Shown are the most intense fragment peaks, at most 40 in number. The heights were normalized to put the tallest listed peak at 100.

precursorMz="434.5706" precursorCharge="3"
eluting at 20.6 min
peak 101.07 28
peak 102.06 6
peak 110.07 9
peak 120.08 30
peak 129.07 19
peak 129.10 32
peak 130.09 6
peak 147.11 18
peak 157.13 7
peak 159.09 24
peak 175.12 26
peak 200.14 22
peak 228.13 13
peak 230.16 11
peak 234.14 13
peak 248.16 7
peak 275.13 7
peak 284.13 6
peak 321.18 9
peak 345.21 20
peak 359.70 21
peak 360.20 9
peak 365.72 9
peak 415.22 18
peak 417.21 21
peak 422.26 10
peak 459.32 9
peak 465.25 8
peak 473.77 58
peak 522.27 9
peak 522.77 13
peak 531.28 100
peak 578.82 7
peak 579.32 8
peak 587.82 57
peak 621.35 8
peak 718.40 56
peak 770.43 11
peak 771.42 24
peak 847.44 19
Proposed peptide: AGVNIEPFNGKR
Probability: 99%
Close rivals: -
Calculated monoisotopic mass: 1300.6888 Da
Error: +0.9 ppm
Share of listed intensity explained: 34%
Cleavages seen: 6 of 11
Protein match: Cardiolipin synthase (Amuc_2033, B2UP72)
Stretches of unproven order: A1-G2, N4-I5, F8-K11
Peak assignments:
- y1 +R, 175.12
- y5, 621.35
- y6 +P, 718.40
- y6^2, 359.70
- y7 +E, 847.44
- b2 +AG, 129.07
- b3 +V, 228.13
- y7-18^2, 415.22
- a2, 101.07
- a3, 200.14
- immonium E, 102.06
- immonium F, 120.08

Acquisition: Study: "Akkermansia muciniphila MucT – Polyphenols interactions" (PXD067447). The sample under study is from Akkermansia muciniphila ATCC BAA-835. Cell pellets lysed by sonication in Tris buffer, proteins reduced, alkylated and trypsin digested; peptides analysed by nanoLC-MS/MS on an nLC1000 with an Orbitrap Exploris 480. The sample: strain: MucT (ATCC BAA-835); material: cells; medium: basal medium; treatment: vehicle control; time: 21 h. Cleavage enzyme: trypsin. Tandem mass spectra were obtained on Orbitrap Exploris 480 by means of HCD fragmentation.